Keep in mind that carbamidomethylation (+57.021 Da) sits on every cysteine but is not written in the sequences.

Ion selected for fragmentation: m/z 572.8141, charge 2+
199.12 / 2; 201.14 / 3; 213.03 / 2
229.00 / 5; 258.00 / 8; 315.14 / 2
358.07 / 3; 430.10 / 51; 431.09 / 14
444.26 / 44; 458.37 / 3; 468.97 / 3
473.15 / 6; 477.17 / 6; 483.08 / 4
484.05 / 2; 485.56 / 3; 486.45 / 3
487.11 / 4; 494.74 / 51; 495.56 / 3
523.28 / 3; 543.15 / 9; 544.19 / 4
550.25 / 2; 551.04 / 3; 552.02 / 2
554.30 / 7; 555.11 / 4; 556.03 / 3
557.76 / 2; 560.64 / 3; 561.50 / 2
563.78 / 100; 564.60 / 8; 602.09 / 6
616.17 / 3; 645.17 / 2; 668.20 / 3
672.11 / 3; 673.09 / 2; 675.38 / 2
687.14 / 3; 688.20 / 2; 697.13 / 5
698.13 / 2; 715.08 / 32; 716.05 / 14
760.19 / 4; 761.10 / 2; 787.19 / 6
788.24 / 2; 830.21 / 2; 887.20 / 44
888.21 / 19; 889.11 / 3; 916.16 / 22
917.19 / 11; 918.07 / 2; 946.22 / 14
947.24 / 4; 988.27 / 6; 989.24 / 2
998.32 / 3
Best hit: VVSVDASGPSVK (70%) / GVTPDVVTQTK (5%) / something unlisted (25%)
Peak labels under the best match: y4 430.10, y5 487.11, y8 760.19, y10 946.22, y11^2 523.28, b8 715.08, b11 998.32, y2-17 229.00, b8-18 697.13, a3 258.00, a6 543.15, a8 687.14, precursor-18^2 563.78, y4 13C 431.09, b8-18 13C 698.13, b8 13C 716.05, y8 13C 761.10, y10 13C 947.24

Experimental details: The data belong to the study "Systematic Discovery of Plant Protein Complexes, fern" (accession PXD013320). Organism: Ceratopteris richardii. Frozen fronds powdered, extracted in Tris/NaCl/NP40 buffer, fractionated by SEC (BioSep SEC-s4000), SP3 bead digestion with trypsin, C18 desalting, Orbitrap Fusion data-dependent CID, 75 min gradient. The sample: run type: fraction series; material: frond extract; extract: native extract, size exclusion chromatography. The protease here was trypsin. Instrument: Orbitrap Fusion. Fragment m/z values are accurate only to about 0.5.